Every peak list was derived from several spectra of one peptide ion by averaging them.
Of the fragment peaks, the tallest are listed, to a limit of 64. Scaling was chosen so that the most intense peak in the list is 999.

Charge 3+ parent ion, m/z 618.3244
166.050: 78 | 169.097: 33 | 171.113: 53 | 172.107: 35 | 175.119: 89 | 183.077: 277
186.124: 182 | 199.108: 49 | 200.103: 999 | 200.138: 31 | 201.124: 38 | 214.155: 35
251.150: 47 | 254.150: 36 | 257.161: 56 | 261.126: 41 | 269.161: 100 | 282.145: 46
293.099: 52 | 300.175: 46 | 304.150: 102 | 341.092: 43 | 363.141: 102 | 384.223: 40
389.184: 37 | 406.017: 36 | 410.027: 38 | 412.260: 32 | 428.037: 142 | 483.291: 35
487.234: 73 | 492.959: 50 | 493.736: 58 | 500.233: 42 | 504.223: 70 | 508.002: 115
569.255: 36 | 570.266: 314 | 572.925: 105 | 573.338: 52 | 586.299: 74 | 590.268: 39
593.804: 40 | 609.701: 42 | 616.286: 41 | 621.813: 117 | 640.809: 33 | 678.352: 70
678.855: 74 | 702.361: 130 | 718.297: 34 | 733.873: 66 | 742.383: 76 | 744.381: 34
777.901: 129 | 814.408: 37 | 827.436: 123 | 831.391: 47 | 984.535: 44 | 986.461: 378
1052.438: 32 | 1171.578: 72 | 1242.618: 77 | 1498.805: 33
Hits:
#1 AQVAQIAGKPSSEVSMIH, 99%
Modifications: none
Calculated monoisotopic mass: 1851.9513 Da
Explained intensity: 58%
Source protein: Osmotically-inducible putative lipoprotein OsmE (osmE, P0ADB1)
Protein's organism: Escherichia coli
Order not shown by the fragments: A1-Q2, G8-K9, P10-E13, S15-M16, I17-H18
Labelled peaks: 171.11 = int(VA), 172.11 = a2, 183.08 = b2-NH3, 186.12 = int(GK), 200.10 = b2, 251.15 = y2-H2O, 257.16 = int(AGK), 269.16 = y2, 282.15 = b3-NH3, 384.22 = int(AQIA), 412.26 = int(VAQI), 487.23 = y4, 493.74 = y9 2+, 500.23 = int(PSSEV), 586.30 = y5, 621.81 = y12 2+, 678.35 = y13 2+, 678.86 = y13 2+ isotope, 733.87 = y14-NH3 2+, 742.38 = y14 2+, 777.90 = y15 2+, 827.44 = y16 2+, 986.46 = y9, 1171.58 = y11, 1242.62 = y12

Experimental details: Taxon: Escherichia coli. Spectra were acquired by HCD fragmentation.